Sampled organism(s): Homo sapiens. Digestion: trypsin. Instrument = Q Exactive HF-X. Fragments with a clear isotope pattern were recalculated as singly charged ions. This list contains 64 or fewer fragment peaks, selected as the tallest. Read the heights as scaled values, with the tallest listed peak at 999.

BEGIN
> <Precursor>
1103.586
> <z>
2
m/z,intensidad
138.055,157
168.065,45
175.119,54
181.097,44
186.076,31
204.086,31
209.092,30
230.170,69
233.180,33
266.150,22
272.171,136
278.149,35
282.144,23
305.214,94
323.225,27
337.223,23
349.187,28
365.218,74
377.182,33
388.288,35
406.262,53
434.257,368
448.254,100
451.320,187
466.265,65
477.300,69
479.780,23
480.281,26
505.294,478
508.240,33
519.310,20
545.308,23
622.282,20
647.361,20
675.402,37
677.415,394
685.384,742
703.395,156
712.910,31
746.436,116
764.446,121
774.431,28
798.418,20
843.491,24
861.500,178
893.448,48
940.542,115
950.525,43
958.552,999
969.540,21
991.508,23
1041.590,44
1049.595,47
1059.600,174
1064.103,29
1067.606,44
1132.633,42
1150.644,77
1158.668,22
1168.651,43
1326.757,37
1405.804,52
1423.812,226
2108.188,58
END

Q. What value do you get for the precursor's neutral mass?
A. The calculation (m/z − 1.00728) × 2 returns 2205.157 Da.

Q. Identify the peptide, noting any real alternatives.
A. (+304.21)-EAPT(+79.97)PPAVTPPSPEK(+304.21), probability 99%

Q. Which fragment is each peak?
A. 266.150 (PPA internal); 282.144 (PPS internal); 305.214 (whole tag); 365.218 (PPAV internal); 406.262 (a1); 434.257 (b1); 451.320 (y1); 466.265 (PPAVT internal); 477.300 (a2); 505.294 (b2); 508.240 (PPSPE internal); 677.415 (y3); 685.384 (b4-H3PO4); 746.436 (y4-H2O); 764.446 (y4); 843.491 (y5-H2O); 861.500 (y5); 940.542 (y6-H2O); 950.525 (b7-H3PO4); 958.552 (y6); 1041.590 (y7-H2O); 1049.595 (b8-H3PO4); 1059.600 (y7); 1150.644 (b9-H3PO4); 1158.668 (y8); 1326.757 (y10); 1405.804 (y11-H2O); 1423.812 (y11)

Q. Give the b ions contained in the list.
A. b1 and b2.